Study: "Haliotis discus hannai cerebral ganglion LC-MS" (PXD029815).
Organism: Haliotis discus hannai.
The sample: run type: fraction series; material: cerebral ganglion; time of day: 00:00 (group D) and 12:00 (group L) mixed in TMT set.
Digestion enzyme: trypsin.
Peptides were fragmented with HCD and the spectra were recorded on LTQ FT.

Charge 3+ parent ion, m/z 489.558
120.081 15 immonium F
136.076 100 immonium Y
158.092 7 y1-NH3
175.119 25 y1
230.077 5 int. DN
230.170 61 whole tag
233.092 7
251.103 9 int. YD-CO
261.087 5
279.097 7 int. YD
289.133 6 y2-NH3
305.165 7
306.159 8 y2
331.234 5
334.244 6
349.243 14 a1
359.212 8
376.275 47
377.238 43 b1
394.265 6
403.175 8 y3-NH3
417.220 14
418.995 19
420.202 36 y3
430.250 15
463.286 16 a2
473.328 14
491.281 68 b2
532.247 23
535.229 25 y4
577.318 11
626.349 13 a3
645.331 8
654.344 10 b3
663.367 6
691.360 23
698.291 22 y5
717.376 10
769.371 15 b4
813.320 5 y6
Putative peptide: (tmt)-FNYDYDNMR [very strong, 99%]
Modifications: a TMT 6/10/11-plex tag on the N-terminus | Elemental formula: C62[13C]4H92N15[15N]O20S | Theoretical neutral mass: 1465.6499 Da | Cleavages seen: 8 of 8 | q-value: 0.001 | Protein: Hemocyanin type 1 (A0A7R6RYX0) | Order taken from the database: none